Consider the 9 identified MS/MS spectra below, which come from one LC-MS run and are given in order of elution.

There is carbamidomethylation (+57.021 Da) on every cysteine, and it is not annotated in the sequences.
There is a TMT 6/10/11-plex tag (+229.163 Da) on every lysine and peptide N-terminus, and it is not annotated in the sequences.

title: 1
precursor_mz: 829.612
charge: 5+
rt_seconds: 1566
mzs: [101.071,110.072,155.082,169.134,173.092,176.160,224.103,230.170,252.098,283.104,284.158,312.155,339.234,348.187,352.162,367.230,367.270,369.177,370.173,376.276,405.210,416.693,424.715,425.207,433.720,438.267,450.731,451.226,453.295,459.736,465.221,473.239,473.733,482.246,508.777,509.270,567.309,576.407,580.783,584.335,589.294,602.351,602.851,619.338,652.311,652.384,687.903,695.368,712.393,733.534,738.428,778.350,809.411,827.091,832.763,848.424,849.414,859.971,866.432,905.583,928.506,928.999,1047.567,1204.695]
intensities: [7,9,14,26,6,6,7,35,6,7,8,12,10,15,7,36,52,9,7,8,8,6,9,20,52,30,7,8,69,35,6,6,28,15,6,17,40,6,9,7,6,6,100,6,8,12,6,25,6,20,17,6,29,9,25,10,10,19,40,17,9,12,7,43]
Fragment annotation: 376.276 = y(1) +K | 733.534 = y(2) +K | 367.270 = y(2)(2+) | 905.583 = y(4) +GD | 453.295 = y(4)(2+) | 1204.695 = y(7) +PSD | 602.851 = y(7)(2+) | 652.384 = y(8)(2+) +V | 687.903 = y(9)(2+) +A | 738.428 = y(10)(2+) +T | 859.971 = y(13)(2+) +GAD | 928.506 = y(14)(2+) +H | 619.338 = y(14)(3+) | 832.763 = y(21)(3+) | 367.230 = b(1) +H | 438.267 = b(2) +A | 567.309 = b(3) +E | 284.158 = b(3)(2+) | 695.368 = b(4) +Q | 348.187 = b(4)(2+) | 809.411 = b(5) +N | 405.210 = b(5)(2+) | 866.432 = b(6) +G | 433.720 = b(6)(2+) | 482.246 = b(7)(2+) +P | 589.294 = b(9)(2+) +VD | 848.424 = b(6)-H2O | 849.414 = b(6)-NH3 | 424.715 = b(6)-H2O(2+) | 425.207 = b(6)-NH3(2+) | 473.239 = b(7)-H2O(2+) | 473.733 = b(7)-NH3(2+) | 580.783 = b(9)-NH3(2+) | 339.234 = a(1) | 155.082 = internal GP | 173.092 = internal TA | 312.155 = internal PVD | 369.177 = internal GPVD | 370.173 = internal PGSQ | 101.071 = imm Q | 110.072 = imm H | 230.170 = whole tag | 928.999 = y(14)(2+) iso1
Proposed sequence: HAEQNGPVDGQGDNPGSQAAEHGADTAVPSDGDKK
Estimated confidence: firm
Calculated monoisotopic mass: 4143.0098 Da
Share of listed intensity explained: 82%

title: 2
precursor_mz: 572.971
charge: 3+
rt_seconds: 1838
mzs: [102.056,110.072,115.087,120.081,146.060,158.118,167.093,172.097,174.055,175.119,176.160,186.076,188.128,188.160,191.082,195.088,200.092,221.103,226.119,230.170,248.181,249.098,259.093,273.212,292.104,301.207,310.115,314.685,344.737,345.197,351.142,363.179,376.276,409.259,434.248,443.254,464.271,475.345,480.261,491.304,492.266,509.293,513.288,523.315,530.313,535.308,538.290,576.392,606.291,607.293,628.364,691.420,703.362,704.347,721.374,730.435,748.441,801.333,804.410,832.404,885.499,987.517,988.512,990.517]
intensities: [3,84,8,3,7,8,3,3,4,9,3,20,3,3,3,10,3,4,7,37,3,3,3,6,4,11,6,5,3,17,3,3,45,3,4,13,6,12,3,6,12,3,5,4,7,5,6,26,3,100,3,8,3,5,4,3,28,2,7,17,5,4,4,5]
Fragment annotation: 376.276 = y(1) +K | 475.345 = y(2) +V | 576.392 = y(3) +T | 691.420 = y(4) +D | 748.441 = y(5) +G | 885.499 = y(6) +H | 443.254 = y(6)(2+) | 345.197 = b(1) +D | 492.266 = b(2) +F | 607.293 = b(3) +D | 704.347 = b(4) +P | 832.404 = b(5) +Q | 730.435 = y(5)-H2O | 434.248 = y(6)-H2O(2+) | 464.271 = a(2) | 804.410 = a(5) | 167.093 = internal HG-CO | 195.088 = internal HG | 226.119 = internal PQ | 310.115 = internal HGD | 363.179 = internal PQH | 110.072 = imm H | 120.081 = imm F | 230.170 = whole tag
Proposed sequence: DFDPQHGDTVK
Estimated confidence: firm
Calculated monoisotopic mass: 1715.8884 Da
Share of listed intensity explained: 70%

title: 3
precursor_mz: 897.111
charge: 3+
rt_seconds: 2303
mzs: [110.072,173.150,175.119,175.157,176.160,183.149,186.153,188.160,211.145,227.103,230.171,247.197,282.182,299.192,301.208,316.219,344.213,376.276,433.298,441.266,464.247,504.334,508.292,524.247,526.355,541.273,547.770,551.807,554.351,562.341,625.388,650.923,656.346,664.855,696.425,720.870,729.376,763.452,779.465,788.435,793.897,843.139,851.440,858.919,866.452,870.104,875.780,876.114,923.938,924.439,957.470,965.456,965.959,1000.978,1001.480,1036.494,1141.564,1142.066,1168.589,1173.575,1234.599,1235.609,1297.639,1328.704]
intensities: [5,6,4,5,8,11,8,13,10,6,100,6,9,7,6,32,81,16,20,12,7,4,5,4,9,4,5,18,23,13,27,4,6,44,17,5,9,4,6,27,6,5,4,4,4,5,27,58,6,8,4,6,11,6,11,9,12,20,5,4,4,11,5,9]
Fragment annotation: 376.276 = y(1) +K | 433.298 = y(2) +G | 562.341 = y(3) +E | 788.435 = y(5) +PE | 508.292 = y(7)(2+) +AR | 551.807 = y(8)(2+) +S | 1328.704 = y(10) +PE | 664.855 = y(10)(2+) | 729.376 = y(11)(2+) +E | 793.897 = y(12)(2+) +E | 923.938 = y(14)(2+) +ME | 344.213 = b(1) +N | 441.266 = b(2) +P | 554.351 = b(3) +L | 625.388 = b(4) +A | 696.425 = b(5) +A | 656.346 = y(10)-NH3(2+) | 779.465 = b(6)-CH4SO | 957.470 = b(7)-NH3 | 1168.589 = b(9)-CH4SO | 1297.639 = b(10)-CH4SO | 316.219 = a(1) | 526.355 = a(3) | 875.780 = p-CH4SO(3+) | 183.149 = internal PL-CO | 211.145 = internal PL | 227.103 = internal EP | 282.182 = internal PLA | 541.273 = internal PESAR | 230.171 = whole tag | 876.114 = p-CH4SO(3+) iso1 | 924.439 = y(14)(2+) iso1
Proposed sequence: NPLAAM[+15.9949]MEEEPESARPEEGK
Estimated confidence: good
Close rivals: NPLAAMM[+15.9949]EEEPESARPEEGK (speculative)
Same sequence; the site is what is uncertain.
Calculated monoisotopic mass: 2688.3141 Da
Share of listed intensity explained: 75%

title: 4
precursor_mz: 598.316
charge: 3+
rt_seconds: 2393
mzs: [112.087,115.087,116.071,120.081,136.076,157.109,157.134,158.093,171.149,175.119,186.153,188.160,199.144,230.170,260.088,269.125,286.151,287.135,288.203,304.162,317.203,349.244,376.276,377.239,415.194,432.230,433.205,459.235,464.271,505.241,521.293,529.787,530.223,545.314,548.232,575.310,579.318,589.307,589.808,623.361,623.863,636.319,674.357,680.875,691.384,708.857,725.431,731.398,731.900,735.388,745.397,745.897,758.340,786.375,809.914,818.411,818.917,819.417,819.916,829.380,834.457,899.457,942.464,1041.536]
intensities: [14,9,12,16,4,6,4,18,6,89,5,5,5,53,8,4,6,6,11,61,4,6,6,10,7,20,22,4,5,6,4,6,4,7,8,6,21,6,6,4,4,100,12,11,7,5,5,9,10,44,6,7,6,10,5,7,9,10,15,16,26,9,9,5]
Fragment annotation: 175.119 = y(1) +R | 304.162 = y(2) +E | 433.205 = y(3) +E | 548.232 = y(4) +D | 529.787 = y(9)(2+) | 579.318 = y(10)(2+) +V | 708.857 = y(13)(2+) +SGD | 377.239 = b(1) +F | 464.271 = b(2) +S | 521.293 = b(3) +G | 636.319 = b(4) +D | 735.388 = b(5) +V | 834.457 = b(6) +V | 623.361 = b(10)(2+) | 680.875 = b(11)(2+) +D | 745.397 = b(12)(2+) +E | 809.914 = b(13)(2+) +E | 157.109 = y(1)-H2O | 158.093 = y(1)-NH3 | 286.151 = y(2)-H2O | 287.135 = y(2)-NH3 | 415.194 = y(3)-H2O | 530.223 = y(4)-H2O | 758.340 = y(6)-NH3 | 829.380 = y(7)-NH3 | 942.464 = y(8)-NH3 | 1041.536 = y(9)-NH3 | 349.244 = a(1) | 171.149 = internal VV-CO | 199.144 = internal VV | 260.088 = internal SGD | 112.087 = imm R-NH3 | 120.081 = imm F | 230.170 = whole tag | 623.863 = b(10)(2+) iso1 | 745.897 = b(12)(2+) iso1
Proposed sequence: FSGDVVLAARDEER
Estimated confidence: good
Calculated monoisotopic mass: 1791.9318 Da
Share of listed intensity explained: 74%

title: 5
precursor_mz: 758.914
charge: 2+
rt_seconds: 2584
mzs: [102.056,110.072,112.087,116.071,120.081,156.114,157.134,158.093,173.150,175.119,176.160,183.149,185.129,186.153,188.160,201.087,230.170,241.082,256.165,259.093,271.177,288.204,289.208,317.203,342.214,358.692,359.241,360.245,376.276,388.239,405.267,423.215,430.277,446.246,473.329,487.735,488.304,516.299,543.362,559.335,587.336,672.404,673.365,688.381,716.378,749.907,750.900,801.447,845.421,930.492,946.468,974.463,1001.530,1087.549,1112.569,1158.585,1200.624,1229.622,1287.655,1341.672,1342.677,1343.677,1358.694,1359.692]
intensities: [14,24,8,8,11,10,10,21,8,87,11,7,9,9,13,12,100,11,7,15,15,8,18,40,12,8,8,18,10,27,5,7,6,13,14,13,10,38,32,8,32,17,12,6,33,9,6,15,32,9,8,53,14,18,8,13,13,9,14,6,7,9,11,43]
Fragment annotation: 175.119 = y(1) +R | 288.204 = y(2) +L | 359.241 = y(3) +A | 430.277 = y(4) +A | 543.362 = y(5) +L | 672.404 = y(6) +E | 801.447 = y(7) +E | 930.492 = y(8) +E | 1001.530 = y(9) +A | 1200.624 = y(11) +AQ | 317.203 = b(1) +S | 388.239 = b(2) +A | 516.299 = b(3) +Q | 587.336 = b(4) +A | 716.378 = b(5) +E | 845.421 = b(6) +E | 974.463 = b(7) +E | 1087.549 = b(8) +L | 1158.585 = b(9) +A | 1229.622 = b(10) +A | 158.093 = y(1)-NH3 | 271.177 = y(2)-NH3 | 342.214 = y(3)-NH3 | 1112.569 = y(10)-NH3 | 289.208 = a(1) | 360.245 = a(2) | 488.304 = a(3) | 688.381 = a(5) | 946.468 = a(7) | 749.907 = p-H2O(2+) | 157.134 = internal LA-CO | 185.129 = internal LA | 201.087 = internal AE | 241.082 = internal EE-H2O | 256.165 = internal LAA | 259.093 = internal EE | 102.056 = imm E | 112.087 = imm R-NH3 | 230.170 = whole tag
Proposed sequence: SAQAEEELAALR
Estimated confidence: firm
Calculated monoisotopic mass: 1515.8096 Da
Share of listed intensity explained: 74%

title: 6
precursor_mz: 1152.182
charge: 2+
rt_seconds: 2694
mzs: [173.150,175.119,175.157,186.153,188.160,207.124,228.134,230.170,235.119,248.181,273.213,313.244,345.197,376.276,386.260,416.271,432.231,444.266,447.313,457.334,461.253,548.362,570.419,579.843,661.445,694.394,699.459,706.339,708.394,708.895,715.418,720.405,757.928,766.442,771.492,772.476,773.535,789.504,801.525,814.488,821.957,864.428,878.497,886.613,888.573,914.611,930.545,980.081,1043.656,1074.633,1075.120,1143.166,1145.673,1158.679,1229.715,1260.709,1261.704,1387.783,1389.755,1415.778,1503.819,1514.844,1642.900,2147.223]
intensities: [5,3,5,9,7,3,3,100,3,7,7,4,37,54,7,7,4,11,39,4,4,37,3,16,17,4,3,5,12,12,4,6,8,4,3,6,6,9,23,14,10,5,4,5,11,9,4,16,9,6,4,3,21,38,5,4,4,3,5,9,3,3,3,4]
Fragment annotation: 376.276 = y(1) +K | 447.313 = y(2) +A | 548.362 = y(3) +T | 661.445 = y(4) +L | 789.504 = y(5) +Q | 888.573 = y(6) +V | 1074.633 = y(8) +GE | 1145.673 = y(9) +A | 1260.709 = y(10) +D | 1389.755 = y(11) +E | 930.545 = y(13)(2+) +KL | 980.081 = y(14)(2+) +V | 345.197 = b(1) +D | 444.266 = b(2) +V | 801.525 = b(3) +K | 914.611 = b(4) +L | 1043.656 = b(5) +E | 1158.679 = b(6) +D | 1229.715 = b(7) +A | 1415.778 = b(9) +GE | 708.394 = b(9)(2+) | 1514.844 = b(10) +V | 757.928 = b(10)(2+) | 1642.900 = b(11) +Q | 821.957 = b(11)(2+) | 878.497 = b(12)(2+) +L | 771.492 = y(5)-H2O | 772.476 = y(5)-NH3 | 416.271 = a(2) | 773.535 = a(3) | 886.613 = a(4) | 1387.783 = a(9) | 1143.166 = p-H2O(2+) | 228.134 = internal VQ | 457.334 = internal VK | 570.419 = internal VKL | 699.459 = internal VKLE | 715.418 = internal KLED | 230.170 = whole tag | 708.895 = b(9)(2+) iso1 | 1261.704 = y(10) iso1
Proposed sequence: DVKLEDAGEVQLTAK
Estimated confidence: firm
Calculated monoisotopic mass: 2302.3353 Da
Share of listed intensity explained: 81%

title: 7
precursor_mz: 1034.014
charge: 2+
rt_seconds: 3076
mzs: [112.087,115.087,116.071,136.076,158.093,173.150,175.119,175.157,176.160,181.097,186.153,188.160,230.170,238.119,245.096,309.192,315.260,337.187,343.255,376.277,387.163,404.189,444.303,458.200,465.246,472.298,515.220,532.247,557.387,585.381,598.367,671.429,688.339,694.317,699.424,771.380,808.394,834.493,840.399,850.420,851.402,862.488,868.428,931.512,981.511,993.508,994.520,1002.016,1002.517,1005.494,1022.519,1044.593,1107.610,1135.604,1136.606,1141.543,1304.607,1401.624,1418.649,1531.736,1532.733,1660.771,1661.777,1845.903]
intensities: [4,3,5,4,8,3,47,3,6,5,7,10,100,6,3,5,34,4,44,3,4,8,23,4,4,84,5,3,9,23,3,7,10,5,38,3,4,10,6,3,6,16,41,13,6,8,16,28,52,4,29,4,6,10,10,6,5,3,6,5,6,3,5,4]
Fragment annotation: 175.119 = y(1) +R | 404.189 = y(4) +GGD | 532.247 = y(5) +Q | 688.339 = y(7) +GV | 343.255 = b(1) +L | 472.298 = b(2) +E | 585.381 = b(3) +L | 699.424 = b(4) +N | 862.488 = b(5) +Y | 1022.519 = b(6) +C | 1135.604 = b(7) +I | 158.093 = y(1)-NH3 | 387.163 = y(4)-NH3 | 515.220 = y(5)-NH3 | 771.380 = y(8)-CH4SO | 868.428 = y(9)-CH4SO | 458.200 = y(9)-NH3(2+) | 981.511 = y(10)-CH4SO | 1141.543 = y(11)-CH4SO | 1304.607 = y(12)-CH4SO | 1418.649 = y(13)-CH4SO | 1531.736 = y(14)-CH4SO | 1660.771 = y(15)-CH4SO | 1005.494 = b(6)-NH3 | 315.260 = a(1) | 444.303 = a(2) | 557.387 = a(3) | 671.429 = a(4) | 834.493 = a(5) | 994.520 = a(6) | 1107.610 = a(7) | 1002.016 = p-CH4SO(2+) | 245.096 = internal PM[+15.9949] | 112.087 = imm R-NH3 | 136.076 = imm Y | 230.170 = whole tag | 1002.517 = p-CH4SO(2+) iso1 | 1136.606 = b(7) iso1 | 1532.733 = y(14)-CH4SO iso1 | 1661.777 = y(15)-CH4SO iso1
Proposed sequence: LELNYCIPM[+15.9949]GVQGGDR
Estimated confidence: firm
Calculated monoisotopic mass: 2066.0128 Da
Share of listed intensity explained: 86%

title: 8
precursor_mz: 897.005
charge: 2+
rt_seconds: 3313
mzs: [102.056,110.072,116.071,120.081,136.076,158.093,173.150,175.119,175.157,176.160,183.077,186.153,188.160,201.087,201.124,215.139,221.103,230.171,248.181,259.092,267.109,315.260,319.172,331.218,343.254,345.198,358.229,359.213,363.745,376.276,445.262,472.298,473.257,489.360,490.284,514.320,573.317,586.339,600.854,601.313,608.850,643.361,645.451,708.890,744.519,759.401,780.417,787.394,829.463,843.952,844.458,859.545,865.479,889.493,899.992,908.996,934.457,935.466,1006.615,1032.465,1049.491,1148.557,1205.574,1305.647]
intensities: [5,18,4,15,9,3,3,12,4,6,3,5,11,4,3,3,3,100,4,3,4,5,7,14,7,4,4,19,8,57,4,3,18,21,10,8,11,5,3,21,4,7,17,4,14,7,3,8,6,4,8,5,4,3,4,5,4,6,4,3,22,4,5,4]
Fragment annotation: 376.276 = y(1) +K | 489.360 = y(2) +I | 645.451 = y(4) +GV | 744.519 = y(5) +V | 859.545 = y(6) +D | 1006.615 = y(7) +F | 359.213 = b(1) +E | 473.257 = b(2) +N | 601.313 = b(3) +Q | 787.394 = b(4) +W | 934.457 = b(5) +F | 1049.491 = b(6) +D | 1148.557 = b(7) +V | 1205.574 = b(8) +G | 708.890 = y(10)-H2O(2+) | 1032.465 = b(6)-NH3 | 331.218 = a(1) | 445.262 = a(2) | 573.317 = a(3) | 759.401 = a(4) | 102.056 = imm E | 120.081 = imm F | 230.171 = whole tag
Proposed sequence: ENQWFDVGVIK
Estimated confidence: firm
Calculated monoisotopic mass: 1791.9925 Da
Share of listed intensity explained: 63%

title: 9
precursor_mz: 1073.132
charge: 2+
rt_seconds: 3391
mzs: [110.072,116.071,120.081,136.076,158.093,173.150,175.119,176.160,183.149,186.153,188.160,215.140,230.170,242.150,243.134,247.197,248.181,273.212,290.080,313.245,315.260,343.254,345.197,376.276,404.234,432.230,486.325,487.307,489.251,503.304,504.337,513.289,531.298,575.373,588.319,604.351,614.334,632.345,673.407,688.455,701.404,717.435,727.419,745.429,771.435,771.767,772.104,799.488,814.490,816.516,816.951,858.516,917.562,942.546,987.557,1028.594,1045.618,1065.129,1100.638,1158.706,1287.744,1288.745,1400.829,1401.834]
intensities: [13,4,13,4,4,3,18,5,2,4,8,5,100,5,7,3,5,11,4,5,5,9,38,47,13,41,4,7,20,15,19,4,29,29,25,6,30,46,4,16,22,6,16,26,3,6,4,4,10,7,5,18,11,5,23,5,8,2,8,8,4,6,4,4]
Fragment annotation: 376.276 = y(1) +K | 504.337 = y(2) +Q | 575.373 = y(3) +A | 688.455 = y(4) +L | 816.516 = y(5) +Q | 917.562 = y(6) +T | 1045.618 = y(7) +Q | 1158.706 = y(8) +L | 1287.744 = y(9) +E | 1400.829 = y(10) +L | 345.197 = b(1) +D | 432.230 = b(2) +S | 531.298 = b(3) +V | 632.345 = b(4) +T | 745.429 = b(5) +I | 858.516 = b(6) +L | 987.557 = b(7) +E | 1100.638 = b(8) +L | 486.325 = y(2)-H2O | 487.307 = y(2)-NH3 | 799.488 = y(5)-NH3 | 1028.594 = y(7)-NH3 | 513.289 = b(3)-H2O | 614.334 = b(4)-H2O | 727.419 = b(5)-H2O | 404.234 = a(2) | 503.304 = a(3) | 604.351 = a(4) | 717.435 = a(5) | 215.140 = internal TI | 242.150 = internal LQ | 243.134 = internal LE | 230.170 = whole tag | 1288.745 = y(9) iso1 | 1401.834 = y(10) iso1
Proposed sequence: DSVTILELQTQLAQK
Estimated confidence: firm
Calculated monoisotopic mass: 2144.2458 Da
Share of listed intensity explained: 73%

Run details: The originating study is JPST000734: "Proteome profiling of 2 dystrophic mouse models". The sample analysed here came from Mus musculus. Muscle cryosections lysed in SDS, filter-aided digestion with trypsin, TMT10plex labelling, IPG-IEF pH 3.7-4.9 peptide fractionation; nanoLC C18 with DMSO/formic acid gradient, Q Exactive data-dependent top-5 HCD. Experimental condition: strain: C57BL/6 background; material: tibialis anterior muscle; health: mixed: healthy and Duchenne muscular dystrophy models; time: 16 weeks of age; multiplexed genotypes: wild type, mdx, mdx52 (3 mice each); fraction: IEF fraction 34. The enzyme used for digestion was trypsin. Instrument: Q Exactive, HCD.